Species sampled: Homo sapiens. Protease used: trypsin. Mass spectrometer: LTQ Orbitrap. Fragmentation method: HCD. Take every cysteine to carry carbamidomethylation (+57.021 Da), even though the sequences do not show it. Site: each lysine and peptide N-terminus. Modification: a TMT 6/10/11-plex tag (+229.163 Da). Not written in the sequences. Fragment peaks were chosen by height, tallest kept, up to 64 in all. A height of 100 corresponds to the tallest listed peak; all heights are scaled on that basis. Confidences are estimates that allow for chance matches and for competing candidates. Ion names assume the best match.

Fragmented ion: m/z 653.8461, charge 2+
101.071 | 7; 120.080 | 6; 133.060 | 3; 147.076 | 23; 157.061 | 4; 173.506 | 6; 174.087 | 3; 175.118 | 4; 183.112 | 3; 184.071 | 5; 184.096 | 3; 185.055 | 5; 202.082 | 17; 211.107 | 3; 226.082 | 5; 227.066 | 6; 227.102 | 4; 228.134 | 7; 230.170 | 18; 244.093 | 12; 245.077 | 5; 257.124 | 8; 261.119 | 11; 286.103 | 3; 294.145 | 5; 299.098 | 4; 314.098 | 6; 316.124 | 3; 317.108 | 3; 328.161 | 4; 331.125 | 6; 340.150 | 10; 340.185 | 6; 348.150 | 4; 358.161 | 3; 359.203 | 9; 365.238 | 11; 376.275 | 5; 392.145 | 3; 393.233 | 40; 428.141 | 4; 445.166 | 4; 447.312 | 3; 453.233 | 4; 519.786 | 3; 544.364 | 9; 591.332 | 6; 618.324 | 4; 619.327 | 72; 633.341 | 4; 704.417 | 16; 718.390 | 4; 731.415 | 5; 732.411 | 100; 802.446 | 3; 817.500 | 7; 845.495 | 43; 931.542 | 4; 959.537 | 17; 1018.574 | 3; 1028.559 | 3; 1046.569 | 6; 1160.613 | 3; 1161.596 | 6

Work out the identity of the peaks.
- b4, 732.411
- b3, 619.327
- b5, 845.495
- b1, 393.233
- y1, 147.076
- intact tag, 230.170
- b6, 959.537
- int NS, 202.082
- a4, 704.417
- y2-NH3, 244.093
- y2, 261.119
- a1, 365.238
- imm Q, 101.071
- int IN, 228.134
- a5, 817.500
- b7, 1046.569
- a3, 591.332
- int PEI, 340.185
- y3-NH3, 331.125
- int NS-H2O, 184.071
- int PE, 227.102
- a6, 931.542
- y4-NH3, 445.166
- y3, 348.150
- int NS-CO, 174.087
- b8, 1160.613
- a7, 1018.574
- b7-H2O, 1028.559
- int NSN, 316.124

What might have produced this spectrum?
YPEIINSNQ [0.99]

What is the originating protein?
Secretogranin-2 (SCG2, P13521), residues 515 to 523.